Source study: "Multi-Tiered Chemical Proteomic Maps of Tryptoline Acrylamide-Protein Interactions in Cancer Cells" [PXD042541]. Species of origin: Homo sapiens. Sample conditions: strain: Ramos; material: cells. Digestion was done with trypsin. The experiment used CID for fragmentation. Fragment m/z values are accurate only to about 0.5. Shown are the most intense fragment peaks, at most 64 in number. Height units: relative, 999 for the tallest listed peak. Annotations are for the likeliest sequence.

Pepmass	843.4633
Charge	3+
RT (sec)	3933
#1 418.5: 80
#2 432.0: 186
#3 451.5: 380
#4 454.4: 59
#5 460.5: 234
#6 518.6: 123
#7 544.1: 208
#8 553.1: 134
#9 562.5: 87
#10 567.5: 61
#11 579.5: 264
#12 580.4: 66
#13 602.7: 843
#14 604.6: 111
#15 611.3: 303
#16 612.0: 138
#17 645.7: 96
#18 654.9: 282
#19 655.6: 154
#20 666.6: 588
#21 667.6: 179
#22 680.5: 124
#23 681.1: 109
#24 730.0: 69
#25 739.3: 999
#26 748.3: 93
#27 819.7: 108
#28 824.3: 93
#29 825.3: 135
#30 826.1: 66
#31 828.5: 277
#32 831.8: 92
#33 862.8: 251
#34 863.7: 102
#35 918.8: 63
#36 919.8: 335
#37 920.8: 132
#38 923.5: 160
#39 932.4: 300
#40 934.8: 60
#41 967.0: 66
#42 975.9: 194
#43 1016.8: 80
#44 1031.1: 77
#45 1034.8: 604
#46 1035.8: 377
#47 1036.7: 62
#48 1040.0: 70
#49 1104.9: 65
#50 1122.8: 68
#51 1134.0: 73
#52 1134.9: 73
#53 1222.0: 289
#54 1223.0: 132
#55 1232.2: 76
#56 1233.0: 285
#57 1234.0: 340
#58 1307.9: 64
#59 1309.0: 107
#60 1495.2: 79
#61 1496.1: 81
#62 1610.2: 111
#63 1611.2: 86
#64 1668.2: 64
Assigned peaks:
- 739.3: b(13)-H2O^2+
- 602.7: b(10)-H2O^2+
- 1034.8: y(7)
- 666.6: y(3)
- 451.5: y(1)
- 919.8: y(6) or y(16)^2+
- 611.3: b(10)^2+ or y(9)^2+
- 932.4: b(17)^2+
- 1222.0: b(10)
- 579.5: y(2)
- 862.8: y(5)
- 460.5: y(6)^2+
- 975.9: b(18)^2+
- 432.0: y(5)^2+
- 667.6: y(3) isotope
- 825.3: b(15)-H2O^2+
- 1223.0: b(10) isotope
- 604.6: b(3)
- 819.7: b(6)
- 1309.0: b(11)
- 863.7: y(5) isotope
- 645.7: y(10)-H2O^2+
- 748.3: b(13)^2+
- 1496.1: b(13) isotope
- 418.5: b(1)
- 1016.8: y(7)-H2O
- 1495.2: b(13)
- 1134.0: y(8)
- 1040.0: b(19)^2+
- 1122.8: b(9)
- 580.4: y(2) isotope
- 1104.9: b(9)-H2O
- 1307.9: y(10)
- 567.5: y(8)^2+
- 934.8: b(7)
Peptide candidates:
1. [+304.2071]-LSVSGADTSVSSVDGPVSQK[+304.2071] (secure, 99%)
Modifications: a TMTpro tag on the N-terminus and a TMTpro tag on K20
Chemical formula: C95[13C]14H184N24[15N]4O39
Precursor mass error: +2.1 ppm
Bonds covered: 14 of 19
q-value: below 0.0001